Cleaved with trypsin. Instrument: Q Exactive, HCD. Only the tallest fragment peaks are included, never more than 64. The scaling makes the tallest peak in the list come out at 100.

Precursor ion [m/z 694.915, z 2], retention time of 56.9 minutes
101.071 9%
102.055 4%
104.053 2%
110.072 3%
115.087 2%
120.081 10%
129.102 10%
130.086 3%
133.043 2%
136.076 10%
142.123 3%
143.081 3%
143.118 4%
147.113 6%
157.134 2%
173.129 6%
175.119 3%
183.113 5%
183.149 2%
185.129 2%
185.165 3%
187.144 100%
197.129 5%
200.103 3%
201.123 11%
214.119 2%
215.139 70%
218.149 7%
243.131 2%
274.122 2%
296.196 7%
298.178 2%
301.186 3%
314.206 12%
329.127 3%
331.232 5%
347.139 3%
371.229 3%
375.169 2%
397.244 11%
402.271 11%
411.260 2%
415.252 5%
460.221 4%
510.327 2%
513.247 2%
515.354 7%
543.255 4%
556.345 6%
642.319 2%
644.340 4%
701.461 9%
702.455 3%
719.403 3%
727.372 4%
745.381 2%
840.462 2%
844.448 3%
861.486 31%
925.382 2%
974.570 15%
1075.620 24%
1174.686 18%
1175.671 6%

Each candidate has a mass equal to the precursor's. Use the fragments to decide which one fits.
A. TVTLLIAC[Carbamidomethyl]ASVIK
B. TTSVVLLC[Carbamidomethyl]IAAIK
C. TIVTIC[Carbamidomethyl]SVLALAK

C
Matched b and y ions per candidate: 5 for A, 4 for B and 13 for C.

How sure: very strong, 99%
Fragment assignments: 129.10 [y1-H2O], 130.09 [y1-NH3], 133.04 [imm C(cam)], 147.11 [y1], 157.13 [int(LA-CO)], 185.13 [int(LA)], 187.14 [a2], 197.13 [b2-H2O], 201.12 [y2-NH3], 215.14 [b2], 218.15 [y2], 274.12 [int(IC[Carbamidomethyl])], 296.20 [b3-H2O], 314.21 [b3], 329.13 [int(C[Carbamidomethyl]SV-H2O)], 331.23 [y3], 347.14 [int(C[Carbamidomethyl]SV)], 371.23 [int(SVLA)], 375.17 [int(TIC[Carbamidomethyl])], 397.24 [b4-H2O], 402.27 [y4], 415.25 [b4], 460.22 [int(IC[Carbamidomethyl]SV)], 510.33 [b5-H2O], 515.35 [y5], 701.46 [y7], 861.49 [y8], 974.57 [y9], 1075.62 [y10], 1174.69 [y11]